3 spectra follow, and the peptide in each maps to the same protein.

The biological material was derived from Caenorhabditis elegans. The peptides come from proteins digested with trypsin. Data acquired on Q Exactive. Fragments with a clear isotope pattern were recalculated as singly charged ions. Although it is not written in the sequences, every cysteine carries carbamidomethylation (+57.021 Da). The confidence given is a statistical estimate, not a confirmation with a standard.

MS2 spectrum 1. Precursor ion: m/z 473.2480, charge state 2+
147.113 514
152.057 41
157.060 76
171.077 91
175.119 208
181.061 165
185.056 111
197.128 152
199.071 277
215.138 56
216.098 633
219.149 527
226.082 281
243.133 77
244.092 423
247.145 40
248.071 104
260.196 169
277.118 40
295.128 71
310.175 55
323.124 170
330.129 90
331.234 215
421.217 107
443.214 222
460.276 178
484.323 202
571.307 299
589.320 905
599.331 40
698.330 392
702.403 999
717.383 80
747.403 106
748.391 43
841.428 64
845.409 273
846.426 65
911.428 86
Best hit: NEIEEAIK
Posterior probability: 99%
Other contenders: none found
Matched peaks: 147.113 y1 | 215.138 int(EI-CO) | 216.098 a2 | 226.082 b2-H2O | 243.133 int(EI) | 244.092 b2 | 260.196 y2 | 330.129 int(EEA) | 331.234 y3 | 443.214 int(IEEA) | 460.276 y4 | 571.307 y5-H2O | 589.320 y5 | 702.403 y6

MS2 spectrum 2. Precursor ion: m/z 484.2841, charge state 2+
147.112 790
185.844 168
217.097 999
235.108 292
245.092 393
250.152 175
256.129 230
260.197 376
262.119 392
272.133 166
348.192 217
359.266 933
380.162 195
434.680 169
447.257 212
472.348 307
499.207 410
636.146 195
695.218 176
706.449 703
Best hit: FNYAIVLK
Posterior probability: 99%
Other contenders: none found
Matched peaks: 147.112 y1 | 235.108 int(YA) | 245.092 b2-NH3 | 260.197 y2 | 262.119 b2 | 348.192 int(YAI) | 359.266 y3 | 447.257 int(YAIV) | 472.348 y4 | 706.449 y6

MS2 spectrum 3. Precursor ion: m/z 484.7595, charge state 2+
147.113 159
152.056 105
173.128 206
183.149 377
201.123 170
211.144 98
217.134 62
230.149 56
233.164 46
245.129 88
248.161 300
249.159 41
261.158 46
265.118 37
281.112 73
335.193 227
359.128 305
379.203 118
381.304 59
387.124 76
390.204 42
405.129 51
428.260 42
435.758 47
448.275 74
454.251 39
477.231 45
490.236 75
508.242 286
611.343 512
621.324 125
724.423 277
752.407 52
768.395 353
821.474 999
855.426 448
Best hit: LSFIEMTK
Posterior probability: 99%
Other contenders: none found
Matched peaks: 147.113 y1 | 173.128 a2 | 201.123 b2 | 230.149 y2-H2O | 248.161 y2 | 379.203 y3 | 390.204 int(FIE) | 477.231 int(SFIE) | 490.236 y4-H2O | 508.242 y4 | 621.324 y5 | 768.395 y6 | 855.426 y7

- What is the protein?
  RNA polymerase-associated protein CTR9 (ctr-9, Q03560).

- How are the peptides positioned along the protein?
  NEIEEAIK (369-376), FNYAIVLK (786-793), LSFIEMTK (916-923).

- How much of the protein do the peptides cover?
  24 out of 1150 residues (2%).